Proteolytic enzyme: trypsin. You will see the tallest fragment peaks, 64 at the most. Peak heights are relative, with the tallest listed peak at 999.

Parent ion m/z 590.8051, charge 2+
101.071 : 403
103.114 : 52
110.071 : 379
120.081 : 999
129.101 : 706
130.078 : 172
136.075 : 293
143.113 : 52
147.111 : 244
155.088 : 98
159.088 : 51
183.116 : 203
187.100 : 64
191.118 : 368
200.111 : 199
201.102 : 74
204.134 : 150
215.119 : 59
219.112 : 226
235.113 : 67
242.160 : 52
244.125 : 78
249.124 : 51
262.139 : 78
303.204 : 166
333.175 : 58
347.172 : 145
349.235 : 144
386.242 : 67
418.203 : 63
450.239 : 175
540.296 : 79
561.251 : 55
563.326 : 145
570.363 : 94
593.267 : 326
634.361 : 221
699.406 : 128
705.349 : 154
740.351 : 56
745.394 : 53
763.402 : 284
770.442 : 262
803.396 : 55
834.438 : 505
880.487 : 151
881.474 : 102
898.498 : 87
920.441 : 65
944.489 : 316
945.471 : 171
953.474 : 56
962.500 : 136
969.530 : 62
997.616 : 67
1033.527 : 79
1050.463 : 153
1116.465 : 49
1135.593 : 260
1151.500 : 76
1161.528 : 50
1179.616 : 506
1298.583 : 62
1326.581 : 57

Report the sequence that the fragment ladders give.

Charge 2+ and m/z 590.8051 put the neutral mass of the precursor at 1179.596 Da.

y fragments, read from the C-terminus, starting with one water and one proton (19.018):
y1 147.111: +128.093 = K
y2 204.134: +57.023 = G
y3 303.204: +99.070 = V
y4 450.239: +147.035 = M(+15.99)
y5 563.326: +113.087 = L/I
y6 634.361: +71.035 = A
y7 763.402: +129.041 = E
y8 834.438: +71.036 = A
y9 962.500: +128.062 = Q
y10 1033.527: +71.027 = A
Last y -> MH+ (whole peptide): 147.08 = F

Here is the b series, read from the N-terminus and starting from a proton (1.007):
b2 219.112: +218.105 = a gap that may be A + F (this step gives no order)
b3 347.172: +128.060 = Q
b4 418.203: +71.031 = A

Match = FAQAEALM(ox)VGK, mass (calc.) = 1179.596 Da. The ladders do not distinguish L from I.

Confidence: 0.99
Peaks accounted for: imm(Q) (101.071), imm(F) (120.081), y1-H2O (129.101), y1 (147.111), a2 (191.118), b2-H2O (201.102), y2 (204.134), b2 (219.112), y3 (303.204), b3 (347.172), y4-CH4SO (386.242), b4 (418.203), y4 (450.239), y5 (563.326), y6-CH4SO (570.363), y6 (634.361), y7-CH4SO (699.406), y7-H2O (745.394), y7 (763.402), y8-CH4SO (770.442), y8 (834.438), y9-CH4SO (898.498), y9-H2O (944.489), y9-NH3 (945.471), y9 (962.500), y10-CH4SO (969.530), y10 (1033.527)